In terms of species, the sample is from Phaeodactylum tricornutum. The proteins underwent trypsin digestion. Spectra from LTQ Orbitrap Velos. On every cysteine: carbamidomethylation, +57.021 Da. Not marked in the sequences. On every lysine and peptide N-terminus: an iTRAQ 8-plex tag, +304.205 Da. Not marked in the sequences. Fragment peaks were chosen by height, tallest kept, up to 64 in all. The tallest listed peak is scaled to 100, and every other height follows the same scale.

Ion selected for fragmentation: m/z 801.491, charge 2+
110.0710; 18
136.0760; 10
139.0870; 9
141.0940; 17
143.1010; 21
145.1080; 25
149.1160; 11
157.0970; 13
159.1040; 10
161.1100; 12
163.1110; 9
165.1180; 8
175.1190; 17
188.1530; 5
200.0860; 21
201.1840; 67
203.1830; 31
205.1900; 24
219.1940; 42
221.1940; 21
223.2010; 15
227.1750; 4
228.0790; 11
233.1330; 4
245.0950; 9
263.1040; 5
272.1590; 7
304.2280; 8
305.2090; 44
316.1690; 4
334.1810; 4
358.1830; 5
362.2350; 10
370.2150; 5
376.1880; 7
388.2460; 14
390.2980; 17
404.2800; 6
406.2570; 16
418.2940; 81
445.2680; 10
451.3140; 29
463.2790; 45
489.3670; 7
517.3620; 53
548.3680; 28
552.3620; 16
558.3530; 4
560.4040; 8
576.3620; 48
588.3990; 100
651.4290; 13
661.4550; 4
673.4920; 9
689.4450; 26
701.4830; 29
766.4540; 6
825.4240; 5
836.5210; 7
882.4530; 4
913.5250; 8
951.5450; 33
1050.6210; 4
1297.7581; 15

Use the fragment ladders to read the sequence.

Precursor record: m/z 801.491 | charge 2+ | neutral mass 1600.967 Da.

y series, read from the C-terminus, starting from water plus a proton (19.018):
y1 451.3140: +432.2962 = K(+304.21)
y2 552.3620: +101.0480 = T
y3 651.4290: +99.0670 = V
y4 766.4540: +115.0250 = a mass that would fit D
y5 913.5250: +147.0710 = F
Delta (MH+ - last y): 688.45 = residues left unassigned

b series, read from the N-terminus, beginning at a proton (1.007):
b1 406.2570: +405.2497 = T with the terminal +304.21
b2 463.2790: +57.0220 = G
b3 576.3620: +113.0830 = L/I
b4 689.4450: +113.0830 = L/I
b5 836.5210: +147.0760 = F
b6 951.5450: +115.0240 = a mass that would fit D
The gap from the last b ion to the whole peptide (MH+, less water) is 632.42, which corresponds to residues left unassigned

Result: TGLLF<115.0240>VTK, incomplete where a mass is shown. Each L may be isoleucine.

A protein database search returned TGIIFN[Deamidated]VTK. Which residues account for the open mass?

Gap 115.0240 -> N[Deamidated] (115.027)
Its calculated mass is 1600.965 Da, and the precursor gives 1600.967.

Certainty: high
Interpreted peaks: cleaved tag (305.2090), b1 (406.2570), b2-H2O (445.2680), y1 (451.3140), b2 (463.2790), a3 (548.3680), y2 (552.3620), b3-H2O (558.3530), b3 (576.3620), y3 (651.4290), a4 (661.4550), b4 (689.4450), y4 (766.4540), b5 (836.5210), y5 (913.5250), b6 (951.5450)